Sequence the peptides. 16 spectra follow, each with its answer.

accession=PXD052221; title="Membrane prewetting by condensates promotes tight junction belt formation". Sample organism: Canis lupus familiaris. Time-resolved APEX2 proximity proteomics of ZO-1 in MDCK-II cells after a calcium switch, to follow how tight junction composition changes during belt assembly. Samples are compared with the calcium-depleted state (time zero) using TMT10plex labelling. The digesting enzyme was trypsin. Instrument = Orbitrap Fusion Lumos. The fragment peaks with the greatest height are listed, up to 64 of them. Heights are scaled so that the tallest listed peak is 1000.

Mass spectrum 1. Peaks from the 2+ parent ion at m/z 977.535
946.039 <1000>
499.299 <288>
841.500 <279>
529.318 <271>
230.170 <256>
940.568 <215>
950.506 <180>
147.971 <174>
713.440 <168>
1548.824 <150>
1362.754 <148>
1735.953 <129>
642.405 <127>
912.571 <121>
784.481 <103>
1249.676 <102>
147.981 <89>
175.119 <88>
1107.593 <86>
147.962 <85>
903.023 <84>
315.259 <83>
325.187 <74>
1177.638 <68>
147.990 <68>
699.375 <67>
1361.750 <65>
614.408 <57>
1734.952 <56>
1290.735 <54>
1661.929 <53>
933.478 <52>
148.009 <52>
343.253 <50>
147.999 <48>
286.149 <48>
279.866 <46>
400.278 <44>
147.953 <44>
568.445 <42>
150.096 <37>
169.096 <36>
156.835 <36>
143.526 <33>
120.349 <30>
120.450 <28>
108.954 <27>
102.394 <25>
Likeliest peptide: [TMT6plex]-LGELAAGVPAM[Oxidation]AEPVQR, 99%
Calculated monoisotopic mass: 1953.0556 Da | Bond coverage: 11 of 16 | Protein match: Ubiquitin-like modifier-activating enzyme 5 (UBA5, A0A8C0Z441) | Measured neutral mass: 1953.055 Da
Labelled peaks:
499.299  y4+
841.500  b7+
529.318  b3+
230.170  intact tag
940.568  b8+
950.506  y9-CH4SO+
713.440  b5+
642.405  b4+
912.571  a8+
784.481  b6+
175.119  y1+
315.259  a1+
325.187  int PVQ
1177.638  y12-CH4SO+
699.375  y6+
1361.750  y14-CH4SO+
614.408  a4+
343.253  b1+
286.149  y2-NH3+
400.278  b2+

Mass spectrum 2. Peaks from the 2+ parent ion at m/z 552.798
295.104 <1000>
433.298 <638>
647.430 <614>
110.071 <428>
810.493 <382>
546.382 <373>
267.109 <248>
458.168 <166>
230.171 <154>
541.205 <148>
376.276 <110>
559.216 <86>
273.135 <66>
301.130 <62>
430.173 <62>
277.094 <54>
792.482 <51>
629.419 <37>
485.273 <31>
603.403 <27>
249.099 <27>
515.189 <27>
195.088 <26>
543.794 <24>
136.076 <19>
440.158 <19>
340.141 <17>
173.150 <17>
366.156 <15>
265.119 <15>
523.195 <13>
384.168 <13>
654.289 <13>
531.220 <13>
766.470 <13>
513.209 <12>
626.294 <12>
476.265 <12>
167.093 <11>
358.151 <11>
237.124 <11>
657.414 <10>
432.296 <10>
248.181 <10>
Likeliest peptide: [Acetyl]-GDWSALGK[TMT6plex], 90%
Calculated monoisotopic mass: 1103.5814 Da | Bond coverage: 3 of 7 | Protein match: Gap junction protein (CXNK1, A0A654IEC4) | Measured neutral mass: 1103.581 Da
Labelled peaks:
433.298  y2+
546.382  y3+
230.171  intact tag
541.205  b5-H2O+
376.276  y1+
559.216  b5+
543.794  precursor-H2O++
654.289  b6-H2O+
531.220  a5+

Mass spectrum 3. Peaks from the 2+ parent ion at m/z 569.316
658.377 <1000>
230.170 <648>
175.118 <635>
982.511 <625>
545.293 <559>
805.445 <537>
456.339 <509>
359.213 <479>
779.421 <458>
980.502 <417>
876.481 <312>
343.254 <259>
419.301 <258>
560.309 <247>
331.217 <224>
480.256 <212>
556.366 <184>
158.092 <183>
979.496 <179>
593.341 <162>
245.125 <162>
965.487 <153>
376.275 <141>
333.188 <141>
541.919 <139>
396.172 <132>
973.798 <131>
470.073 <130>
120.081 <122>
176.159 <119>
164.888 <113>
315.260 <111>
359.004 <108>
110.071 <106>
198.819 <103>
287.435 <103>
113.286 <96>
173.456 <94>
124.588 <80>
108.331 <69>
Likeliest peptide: [TMT6plex]-EWLFASR, 99%
Calculated monoisotopic mass: 1136.6181 Da | Bond coverage: 6 of 6 | Measured neutral mass: 1136.617 Da
Labelled peaks:
658.377  b3+
230.170  intact tag
175.118  y1+
545.293  b2+
805.445  b4+
359.213  b1+
779.421  y6+
876.481  b5+
560.309  precursor-H2O++
331.217  a1+
480.256  y4+
158.092  y1-NH3+
593.341  y5+
245.125  y2-NH3+
333.188  y3+
120.081  immonium F

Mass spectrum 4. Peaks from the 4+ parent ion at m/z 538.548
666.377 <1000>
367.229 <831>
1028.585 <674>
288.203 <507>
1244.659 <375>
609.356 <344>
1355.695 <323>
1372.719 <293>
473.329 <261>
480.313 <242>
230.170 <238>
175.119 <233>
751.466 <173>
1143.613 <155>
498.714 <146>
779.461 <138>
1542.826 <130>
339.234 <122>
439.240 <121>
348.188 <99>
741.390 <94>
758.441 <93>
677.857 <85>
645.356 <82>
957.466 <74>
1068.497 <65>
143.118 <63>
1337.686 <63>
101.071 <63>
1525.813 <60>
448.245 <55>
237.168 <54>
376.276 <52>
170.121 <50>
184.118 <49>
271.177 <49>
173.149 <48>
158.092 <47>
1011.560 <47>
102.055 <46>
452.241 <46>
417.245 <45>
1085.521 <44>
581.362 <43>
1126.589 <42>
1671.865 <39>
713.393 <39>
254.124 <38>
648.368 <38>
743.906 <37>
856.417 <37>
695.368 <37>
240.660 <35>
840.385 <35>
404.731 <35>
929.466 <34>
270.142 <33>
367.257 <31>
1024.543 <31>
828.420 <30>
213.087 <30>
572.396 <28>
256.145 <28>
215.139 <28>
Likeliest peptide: [TMT6plex]-HLEGLQTDGGRLEVELR, 99%
Calculated monoisotopic mass: 2150.1647 Da | Bond coverage: 13 of 16 | Protein match: Keratin, type II cytoskeletal 7 (KRT86, A0A8I3PV96) | Measured neutral mass: 2150.163 Da
Labelled peaks:
666.377  b4+
367.229  b1+
1028.585  y9+
288.203  y2+
1244.659  y11+
609.356  b3+
1355.695  y12-NH3+
1372.719  y12+
480.313  b2+
230.170  intact tag
175.119  y1+
751.466  a5+
1143.613  y10+
779.461  b5+
1542.826  y14+
339.234  a1+
758.441  y6+
677.857  y12-H2O++
645.356  y5+
101.071  immonium Q
184.118  b1++
271.177  y2-NH3+
158.092  y1-NH3+
1011.560  y9-NH3+
102.055  immonium E
417.245  y3+
581.362  a3+
1126.589  y10-NH3+
1671.865  y15+
648.368  b4-H2O+
240.660  b2++

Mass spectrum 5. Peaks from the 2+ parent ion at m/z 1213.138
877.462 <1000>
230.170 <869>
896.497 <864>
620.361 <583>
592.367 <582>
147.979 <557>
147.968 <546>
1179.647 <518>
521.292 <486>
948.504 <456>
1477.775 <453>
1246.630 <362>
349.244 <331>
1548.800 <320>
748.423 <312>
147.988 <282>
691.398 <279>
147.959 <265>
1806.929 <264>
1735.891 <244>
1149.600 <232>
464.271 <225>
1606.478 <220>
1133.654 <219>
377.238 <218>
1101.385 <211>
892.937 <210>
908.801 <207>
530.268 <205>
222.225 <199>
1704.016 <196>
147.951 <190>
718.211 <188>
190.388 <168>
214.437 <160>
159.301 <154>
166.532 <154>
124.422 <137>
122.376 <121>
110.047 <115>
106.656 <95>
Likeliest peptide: [TMT6plex]-FSGVAGEAPSNPSVPVAVGSGPGR, 90%
Calculated monoisotopic mass: 2424.2600 Da | Bond coverage: 11 of 23 | Protein match: Formin homology 2 domain containing 1 (FHOD1, A0A8C0SWI1) | Measured neutral mass: 2424.261 Da
Labelled peaks:
877.462  b7+
230.170  intact tag
896.497  y10+
620.361  b4+
592.367  a4+
1179.647  y13+
521.292  b3+
948.504  b8+
1477.775  y16+
1246.630  b11+
349.244  a1+
1548.800  y17+
748.423  b6+
691.398  b5+
464.271  b2+
377.238  b1+
530.268  y6+

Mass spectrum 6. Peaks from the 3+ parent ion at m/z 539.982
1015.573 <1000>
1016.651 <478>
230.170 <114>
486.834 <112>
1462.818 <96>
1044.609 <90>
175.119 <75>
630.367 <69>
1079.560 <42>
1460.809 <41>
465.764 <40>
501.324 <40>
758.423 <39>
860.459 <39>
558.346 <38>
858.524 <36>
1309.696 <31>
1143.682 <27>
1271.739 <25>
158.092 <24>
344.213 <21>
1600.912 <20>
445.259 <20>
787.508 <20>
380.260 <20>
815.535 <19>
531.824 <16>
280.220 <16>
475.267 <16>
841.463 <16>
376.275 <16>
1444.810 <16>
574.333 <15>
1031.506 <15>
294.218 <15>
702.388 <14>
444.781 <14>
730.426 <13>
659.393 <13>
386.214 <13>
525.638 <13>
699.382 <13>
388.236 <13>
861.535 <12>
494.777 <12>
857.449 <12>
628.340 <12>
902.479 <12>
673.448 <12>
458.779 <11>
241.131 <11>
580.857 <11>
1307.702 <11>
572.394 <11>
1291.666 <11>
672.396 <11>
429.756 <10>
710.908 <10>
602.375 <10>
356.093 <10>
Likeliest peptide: [TMT6plex]-K[TMT6plex]AEEQVQATR, 90%
Calculated monoisotopic mass: 1616.9252 Da | Bond coverage: 7 of 9 | Protein match: Tax1 binding protein 1 (TAX1BP1, A0A8I3RZI9) | Measured neutral mass: 1616.924 Da
Labelled peaks:
230.170  intact tag
1044.609  b5+
175.119  y1+
1143.682  b6+
1271.739  b7+
158.092  y1-NH3+
787.508  b3+
475.267  y4+
574.333  y5+
1031.506  y9+
294.218  b1++
702.388  y6+
458.779  b4++

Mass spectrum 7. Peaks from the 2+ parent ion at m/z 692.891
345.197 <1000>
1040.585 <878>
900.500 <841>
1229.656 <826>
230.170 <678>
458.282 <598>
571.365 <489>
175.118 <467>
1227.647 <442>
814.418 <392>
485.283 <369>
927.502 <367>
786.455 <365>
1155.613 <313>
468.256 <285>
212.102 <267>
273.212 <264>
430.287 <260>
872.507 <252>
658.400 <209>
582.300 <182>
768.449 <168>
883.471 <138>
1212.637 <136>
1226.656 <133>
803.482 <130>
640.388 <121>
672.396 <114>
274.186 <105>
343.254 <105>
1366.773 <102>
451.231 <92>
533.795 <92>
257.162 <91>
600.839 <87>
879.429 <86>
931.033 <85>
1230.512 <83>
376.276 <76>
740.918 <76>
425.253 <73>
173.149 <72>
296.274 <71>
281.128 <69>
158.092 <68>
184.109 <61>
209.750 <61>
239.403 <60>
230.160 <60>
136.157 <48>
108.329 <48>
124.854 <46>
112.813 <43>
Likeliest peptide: [TMT6plex]-DIISQNPNVR, 99%
Calculated monoisotopic mass: 1383.7673 Da | Bond coverage: 8 of 9 | Protein match: Katanin p60 ATPase-containing subunit A1 (KATNA1, A0A8P0S6E4) | Measured neutral mass: 1383.767 Da
Labelled peaks:
345.197  b1+
1040.585  y9+
900.500  b6+
230.170  intact tag
458.282  b2+
571.365  b3+
175.118  y1+
814.418  y7+
485.283  y4+
927.502  y8+
786.455  b5+
468.256  y4-NH3+
212.102  int NP
430.287  a2+
872.507  a6+
658.400  b4+
582.300  y5-NH3+
768.449  b5-H2O+
883.471  b6-NH3+
640.388  b4-H2O+
274.186  y2+
257.162  y2-NH3+
158.092  y1-NH3+
184.109  int NP-CO

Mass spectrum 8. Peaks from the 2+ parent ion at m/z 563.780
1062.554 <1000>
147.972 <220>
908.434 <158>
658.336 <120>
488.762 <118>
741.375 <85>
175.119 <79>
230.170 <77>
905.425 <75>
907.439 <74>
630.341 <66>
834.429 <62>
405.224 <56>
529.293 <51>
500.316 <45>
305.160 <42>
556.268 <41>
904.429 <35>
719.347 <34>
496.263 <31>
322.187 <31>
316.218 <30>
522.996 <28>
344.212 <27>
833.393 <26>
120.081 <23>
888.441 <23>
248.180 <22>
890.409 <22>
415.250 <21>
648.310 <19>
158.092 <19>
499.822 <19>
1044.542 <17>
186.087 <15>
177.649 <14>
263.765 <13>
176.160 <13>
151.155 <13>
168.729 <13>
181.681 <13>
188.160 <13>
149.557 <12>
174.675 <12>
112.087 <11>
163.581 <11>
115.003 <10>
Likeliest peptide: [TMT6plex]-NANEM[Oxidation]FR, 99%
Calculated monoisotopic mass: 1125.5440 Da | Bond coverage: 6 of 6 | Protein match: Cytoplasmic dynein 1 heavy chain 1 (DYNC1H1, A0A8C0S0J3) | Measured neutral mass: 1125.545 Da
Labelled peaks:
658.336  b4+
741.375  b5-CH4SO+
175.119  y1+
230.170  intact tag
630.341  a4+
405.224  y3-CH4SO+
529.293  b3+
305.160  y2-NH3+
719.347  y6-CH4SO+
322.187  y2+
316.218  a1+
344.212  b1+
120.081  immonium F
888.441  b6-CH4SO+
415.250  b2+
648.310  y5-CH4SO+
158.092  y1-NH3+
112.087  immonium R-NH3

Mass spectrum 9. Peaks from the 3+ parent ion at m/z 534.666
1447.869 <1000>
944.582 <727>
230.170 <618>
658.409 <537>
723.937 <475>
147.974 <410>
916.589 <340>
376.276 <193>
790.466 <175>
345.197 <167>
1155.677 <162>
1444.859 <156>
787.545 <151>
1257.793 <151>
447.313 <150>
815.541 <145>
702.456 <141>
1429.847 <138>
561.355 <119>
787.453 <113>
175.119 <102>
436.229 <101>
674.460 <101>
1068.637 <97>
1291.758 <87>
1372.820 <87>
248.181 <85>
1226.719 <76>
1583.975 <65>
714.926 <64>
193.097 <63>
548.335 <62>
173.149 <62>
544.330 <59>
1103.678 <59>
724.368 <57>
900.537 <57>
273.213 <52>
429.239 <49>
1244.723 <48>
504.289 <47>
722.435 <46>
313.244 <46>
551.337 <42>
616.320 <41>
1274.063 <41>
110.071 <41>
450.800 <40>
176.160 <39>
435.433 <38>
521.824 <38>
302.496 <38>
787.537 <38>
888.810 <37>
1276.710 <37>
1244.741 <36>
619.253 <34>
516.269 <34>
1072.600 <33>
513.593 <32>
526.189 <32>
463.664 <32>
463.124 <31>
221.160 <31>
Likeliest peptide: [TMT6plex]-DK[TMT6plex]IEPNAK[TMT6plex], 99%
Calculated monoisotopic mass: 1600.9757 Da | Bond coverage: 7 of 7 | Protein match: Ataxin 2 (ATXN2, A0A8C0P9I1) | Measured neutral mass: 1600.976 Da
Labelled peaks:
944.582  b4+
230.170  intact tag
658.409  y4+
916.589  a4+
376.276  y1+
345.197  b1+
1155.677  b6+
787.545  a3+
1257.793  y7+
447.313  y2+
815.541  b3+
702.456  b2+
561.355  y3+
787.453  y5+
674.460  a2+
1226.719  b7+
544.330  y3-NH3+
900.537  y6+

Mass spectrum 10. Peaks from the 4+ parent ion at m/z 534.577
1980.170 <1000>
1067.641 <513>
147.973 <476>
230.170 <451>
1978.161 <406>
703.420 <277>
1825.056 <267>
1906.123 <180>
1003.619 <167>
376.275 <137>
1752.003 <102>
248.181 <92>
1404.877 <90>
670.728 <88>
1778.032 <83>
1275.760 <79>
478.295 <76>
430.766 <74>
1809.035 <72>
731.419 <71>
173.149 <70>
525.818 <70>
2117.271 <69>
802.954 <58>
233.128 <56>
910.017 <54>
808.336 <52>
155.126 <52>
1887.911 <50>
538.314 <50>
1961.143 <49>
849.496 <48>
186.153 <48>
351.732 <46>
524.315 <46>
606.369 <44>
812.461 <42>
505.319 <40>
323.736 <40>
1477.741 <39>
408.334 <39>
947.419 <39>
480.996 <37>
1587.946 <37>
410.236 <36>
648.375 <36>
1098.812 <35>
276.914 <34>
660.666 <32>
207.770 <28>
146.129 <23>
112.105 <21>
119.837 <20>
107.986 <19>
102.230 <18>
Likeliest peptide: [TMT6plex]-SK[TMT6plex]GEQSK[TMT6plex]PTEK[TMT6plex], 90%
Calculated monoisotopic mass: 2134.2769 Da | Bond coverage: 7 of 10 | Protein match: Calpastatin (CAST, A0A8C0N720) | Measured neutral mass: 2134.279 Da
Labelled peaks:
230.170  intact tag
703.420  y4+
376.275  y1+
1275.760  y7+
478.295  b7+++
430.766  b4++
731.419  y9++
538.314  b6++
606.369  y3+
505.319  y2+

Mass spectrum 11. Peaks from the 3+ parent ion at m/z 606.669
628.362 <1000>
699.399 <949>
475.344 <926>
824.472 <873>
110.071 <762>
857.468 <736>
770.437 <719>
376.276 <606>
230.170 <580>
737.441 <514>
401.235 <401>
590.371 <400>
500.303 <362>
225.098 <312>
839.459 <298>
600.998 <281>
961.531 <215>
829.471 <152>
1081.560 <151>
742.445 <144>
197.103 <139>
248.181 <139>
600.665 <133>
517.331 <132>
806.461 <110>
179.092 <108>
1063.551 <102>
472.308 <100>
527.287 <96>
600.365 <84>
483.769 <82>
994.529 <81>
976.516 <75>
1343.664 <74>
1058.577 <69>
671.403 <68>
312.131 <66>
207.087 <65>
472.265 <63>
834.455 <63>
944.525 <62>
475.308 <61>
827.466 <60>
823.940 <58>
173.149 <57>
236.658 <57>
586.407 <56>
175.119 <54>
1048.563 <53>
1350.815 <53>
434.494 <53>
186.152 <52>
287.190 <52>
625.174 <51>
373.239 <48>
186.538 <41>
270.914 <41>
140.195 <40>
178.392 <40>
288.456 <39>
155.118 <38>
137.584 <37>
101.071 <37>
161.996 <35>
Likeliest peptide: [TMT6plex]-GNVQAASHSFDVK[TMT6plex], 99%
Calculated monoisotopic mass: 1816.9837 Da | Bond coverage: 12 of 12 | Measured neutral mass: 1816.985 Da
Labelled peaks:
628.362  b4+
699.399  b5+
475.344  y2+
824.472  y5+
110.071  immonium H
857.468  b7+
770.437  b6+
376.276  y1+
230.170  intact tag
737.441  y4+
401.235  b2+
590.371  y3+
500.303  b3+
225.098  int SH
839.459  b7-H2O+
600.998  precursor-NH3+++
961.531  y6+
829.471  a7+
1081.560  b9+
742.445  a6+
197.103  int SH-CO
600.665  precursor-H2O+++
806.461  y5-H2O+
1063.551  b9-H2O+
472.308  a3+
600.365  a4+
994.529  b8+
976.516  b8-H2O+
1343.664  b11+
671.403  a5+
312.131  int SHS
207.087  int SH-H2O
472.265  y6-H2O++
1048.563  y7+
287.190  b1+
373.239  a2+
101.071  immonium Q

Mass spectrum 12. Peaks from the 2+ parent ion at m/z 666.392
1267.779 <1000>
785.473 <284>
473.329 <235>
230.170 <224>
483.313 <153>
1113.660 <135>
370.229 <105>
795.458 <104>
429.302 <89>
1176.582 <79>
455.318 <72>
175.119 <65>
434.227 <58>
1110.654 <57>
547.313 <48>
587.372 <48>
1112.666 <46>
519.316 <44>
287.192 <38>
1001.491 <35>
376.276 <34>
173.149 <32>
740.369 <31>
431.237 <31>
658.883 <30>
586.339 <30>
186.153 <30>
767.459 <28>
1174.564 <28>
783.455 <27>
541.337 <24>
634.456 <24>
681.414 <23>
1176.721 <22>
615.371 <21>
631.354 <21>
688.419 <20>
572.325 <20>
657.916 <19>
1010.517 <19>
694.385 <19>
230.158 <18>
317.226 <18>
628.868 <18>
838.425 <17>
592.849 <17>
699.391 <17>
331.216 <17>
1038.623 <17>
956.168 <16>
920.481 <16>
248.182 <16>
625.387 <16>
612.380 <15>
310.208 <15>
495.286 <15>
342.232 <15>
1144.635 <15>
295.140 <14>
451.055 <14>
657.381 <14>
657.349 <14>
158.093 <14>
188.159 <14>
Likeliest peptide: [TMT6plex]-GM[Oxidation]IPTNPK[TMT6plex], 99%
Calculated monoisotopic mass: 1330.7685 Da | Bond coverage: 7 of 7 | Measured neutral mass: 1330.769 Da
Labelled peaks:
785.473  y5+
473.329  y2+
230.170  intact tag
483.313  b3-CH4SO+
370.229  b2-CH4SO+
795.458  b6-CH4SO+
455.318  y2-H2O+
434.227  b2+
547.313  b3+
587.372  y3+
519.316  a3+
287.192  b1+
376.276  y1+
767.459  y5-H2O+
681.414  b5-CH4SO+
688.419  y4+
657.381  precursor-H2O++

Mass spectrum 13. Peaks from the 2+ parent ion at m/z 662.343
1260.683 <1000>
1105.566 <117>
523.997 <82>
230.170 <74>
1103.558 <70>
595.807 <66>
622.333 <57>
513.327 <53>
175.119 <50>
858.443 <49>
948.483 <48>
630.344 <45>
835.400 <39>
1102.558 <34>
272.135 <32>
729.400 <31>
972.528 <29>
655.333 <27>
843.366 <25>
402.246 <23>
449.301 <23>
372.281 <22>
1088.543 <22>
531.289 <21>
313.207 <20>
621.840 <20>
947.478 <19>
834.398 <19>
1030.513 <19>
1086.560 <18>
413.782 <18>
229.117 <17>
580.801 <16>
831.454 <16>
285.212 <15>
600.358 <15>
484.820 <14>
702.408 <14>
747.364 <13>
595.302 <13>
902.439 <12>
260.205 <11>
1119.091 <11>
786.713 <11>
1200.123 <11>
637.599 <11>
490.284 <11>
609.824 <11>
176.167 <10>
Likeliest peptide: [TMT6plex]-M[Oxidation]LSSEELNR, 90%
Calculated monoisotopic mass: 1322.6703 Da | Bond coverage: 6 of 8 | Protein match: Eukaryotic translation initiation factor 4 gamma 1 (EIF4G1, A0A8C0TV87) | Measured neutral mass: 1322.671 Da
Labelled peaks:
230.170  intact tag
513.327  b3-CH4SO+
175.119  y1+
858.443  b6-CH4SO+
630.344  precursor-CH4SO++
272.135  y2-NH3+
729.400  b5-CH4SO+
402.246  y3+
531.289  y4+
947.478  y8+
834.398  y7+
600.358  b4-CH4SO+
747.364  y6+
490.284  b2+

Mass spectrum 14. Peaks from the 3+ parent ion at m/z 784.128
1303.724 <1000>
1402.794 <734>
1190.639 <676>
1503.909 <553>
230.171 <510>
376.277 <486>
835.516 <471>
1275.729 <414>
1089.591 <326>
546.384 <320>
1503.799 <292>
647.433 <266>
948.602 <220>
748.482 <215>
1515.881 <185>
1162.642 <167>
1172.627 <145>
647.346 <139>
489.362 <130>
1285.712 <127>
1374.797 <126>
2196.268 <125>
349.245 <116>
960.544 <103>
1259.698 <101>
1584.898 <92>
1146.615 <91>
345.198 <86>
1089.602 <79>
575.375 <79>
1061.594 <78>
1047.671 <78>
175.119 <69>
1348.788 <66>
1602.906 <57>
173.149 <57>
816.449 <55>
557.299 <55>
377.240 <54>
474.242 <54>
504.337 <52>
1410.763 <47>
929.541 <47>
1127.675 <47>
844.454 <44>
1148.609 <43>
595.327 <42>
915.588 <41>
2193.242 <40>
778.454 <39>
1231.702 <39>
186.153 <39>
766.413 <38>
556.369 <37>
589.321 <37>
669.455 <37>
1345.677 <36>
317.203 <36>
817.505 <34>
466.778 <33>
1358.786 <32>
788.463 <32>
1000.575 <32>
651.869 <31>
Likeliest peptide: [TMT6plex]-DEK[TMT6plex]EETLVISTTGIK[TMT6plex], 99%
Calculated monoisotopic mass: 2349.3611 Da | Bond coverage: 13 of 14 | Protein match: Protein LTV1 homolog (LTV1, A0A8C0PYD4) | Measured neutral mass: 2349.362 Da
Labelled peaks:
1303.724  b7+
1402.794  b8+
1190.639  b6+
230.171  intact tag
376.277  y1+
835.516  y6+
1275.729  a7+
1089.591  b5+
546.384  y3+
647.433  y4+
948.602  y7+
748.482  y5+
1515.881  b9+
1162.642  a6+
1172.627  b6-H2O+
489.362  y2+
1285.712  b7-H2O+
1374.797  a8+
960.544  b4+
1584.898  b10-H2O+
345.198  b1+
1061.594  a5+
1047.671  y8+
1602.906  b10+
474.242  b2+
778.454  precursor-NH3+++
317.203  a1+
817.505  y6-H2O+

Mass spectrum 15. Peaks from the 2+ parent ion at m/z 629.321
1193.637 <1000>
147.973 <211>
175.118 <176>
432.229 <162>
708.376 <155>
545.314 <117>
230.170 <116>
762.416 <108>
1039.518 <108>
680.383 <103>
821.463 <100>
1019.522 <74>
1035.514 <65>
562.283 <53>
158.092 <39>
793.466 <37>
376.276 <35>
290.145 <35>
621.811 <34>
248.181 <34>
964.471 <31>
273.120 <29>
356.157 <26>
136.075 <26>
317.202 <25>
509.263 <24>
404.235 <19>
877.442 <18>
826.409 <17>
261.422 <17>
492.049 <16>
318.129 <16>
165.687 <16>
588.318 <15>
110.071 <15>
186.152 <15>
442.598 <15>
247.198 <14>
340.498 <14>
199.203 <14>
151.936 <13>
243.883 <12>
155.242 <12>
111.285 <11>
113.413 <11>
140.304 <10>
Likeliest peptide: [TMT6plex]-SDLYLM[Oxidation]DR, 99%
Calculated monoisotopic mass: 1256.6274 Da | Bond coverage: 7 of 7 | Protein match: Leucine-rich PPR motif-containing protein, mitochondrial (LRPPRC, A0A8C0NJH3) | Measured neutral mass: 1256.627 Da
Labelled peaks:
175.118  y1+
432.229  b2+
708.376  b4+
545.314  b3+
230.170  intact tag
762.416  y6-CH4SO+
680.383  a4+
821.463  b5+
1019.522  b7-CH4SO+
158.092  y1-NH3+
793.466  a5+
290.145  y2+
273.120  y2-NH3+
136.075  immonium Y
317.202  b1+
404.235  a2+
877.442  y7-CH4SO+
826.409  y6+

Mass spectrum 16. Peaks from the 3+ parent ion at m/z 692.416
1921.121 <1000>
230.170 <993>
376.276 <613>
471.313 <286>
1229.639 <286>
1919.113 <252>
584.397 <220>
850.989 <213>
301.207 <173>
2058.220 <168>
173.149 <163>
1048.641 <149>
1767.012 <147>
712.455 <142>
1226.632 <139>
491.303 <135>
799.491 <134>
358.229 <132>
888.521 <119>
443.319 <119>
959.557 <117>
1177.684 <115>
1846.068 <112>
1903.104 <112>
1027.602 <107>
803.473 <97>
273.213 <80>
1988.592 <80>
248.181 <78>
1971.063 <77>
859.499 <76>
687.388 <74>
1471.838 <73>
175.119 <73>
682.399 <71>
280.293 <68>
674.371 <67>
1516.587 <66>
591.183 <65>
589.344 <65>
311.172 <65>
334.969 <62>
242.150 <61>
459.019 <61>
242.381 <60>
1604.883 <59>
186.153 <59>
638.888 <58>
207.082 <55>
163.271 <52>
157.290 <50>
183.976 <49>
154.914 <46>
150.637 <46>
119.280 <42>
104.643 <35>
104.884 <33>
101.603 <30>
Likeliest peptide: [TMT6plex]-AGLLQSVEAEK[TMT6plex]DK[TMT6plex], 99%
Calculated monoisotopic mass: 2074.2243 Da | Bond coverage: 10 of 12 | Measured neutral mass: 2074.226 Da
Labelled peaks:
230.170  intact tag
376.276  y1+
471.313  b3+
584.397  b4+
850.989  y11-NH3++
301.207  b1+
1048.641  y5+
712.455  b5+
491.303  y2+
799.491  b6+
358.229  b2+
443.319  a3+
1177.684  y6+
1027.602  b8+
273.213  a1+
687.388  int EAEK[TMT6plex]
682.399  y8++
589.344  y6++